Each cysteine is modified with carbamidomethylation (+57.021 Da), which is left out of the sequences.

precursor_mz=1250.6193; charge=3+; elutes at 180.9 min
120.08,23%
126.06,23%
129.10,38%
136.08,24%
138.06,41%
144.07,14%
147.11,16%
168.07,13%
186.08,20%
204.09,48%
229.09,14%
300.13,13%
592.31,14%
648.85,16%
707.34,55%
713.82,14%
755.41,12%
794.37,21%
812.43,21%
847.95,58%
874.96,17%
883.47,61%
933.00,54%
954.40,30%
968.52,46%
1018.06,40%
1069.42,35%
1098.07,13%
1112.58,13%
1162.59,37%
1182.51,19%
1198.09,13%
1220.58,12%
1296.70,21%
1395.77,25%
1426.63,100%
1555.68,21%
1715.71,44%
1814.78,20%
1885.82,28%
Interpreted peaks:
* 147.11 = y1+ +K
* 707.34 = y6+
* 794.37 = y7+ +S
* 954.40 = y8+ +C
* 1069.42 = y9+ +D
* 1182.51 = y10+ +L
* 1426.63 = y12+ +PF
* 713.82 = y12++
* 1555.68 = y13+ +E
* 1715.71 = y14+ +C
* 1814.78 = y15+ +V
* 1885.82 = y16+ +A
* 1112.58 = b10+
* 592.31 = b11++ +A
* 1296.70 = b12+ +L
* 648.85 = b12++
* 1395.77 = b13+ +V
* 755.41 = b14++ +N
* 812.43 = b15++ +N
* 847.95 = b16++ +A
* 883.47 = b17++ +A
* 933.00 = b18++ +V
* 968.52 = b19++ +A
* 1018.06 = b20++ +V
* 1098.07 = b21++ +C
* 1162.59 = b22++ +E
* 129.10 = y1-H2O+
* 874.96 = b17-NH3++
* 229.09 = int. NN
* 300.13 = int. NNA
* 120.08 = immonium F
Best match: KVVESLGHFDALVNNAAVAVCEPFLDCSPSNFDK
Reliability: 0.99
PTMs: only the fixed ones
Molecular formula: C165H253N43O53S2
Theoretical neutral mass: 3748.7865 Da
Precursor mass error: +13.2 ppm
Explained intensity: 82%
Bond coverage: 19 of 33
From protein: Ketoreductase domain-containing protein (A0A8R1WJE0)

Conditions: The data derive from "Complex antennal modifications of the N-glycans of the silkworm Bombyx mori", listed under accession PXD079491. The specimen is from Bombyx mori. Recorded for this sample: extract: HILIC glycopeptide enrichment, trypsin in-solution digest. Protease used: trypsin. Note that the data were acquired on Q Exactive HF with HCD fragmentation.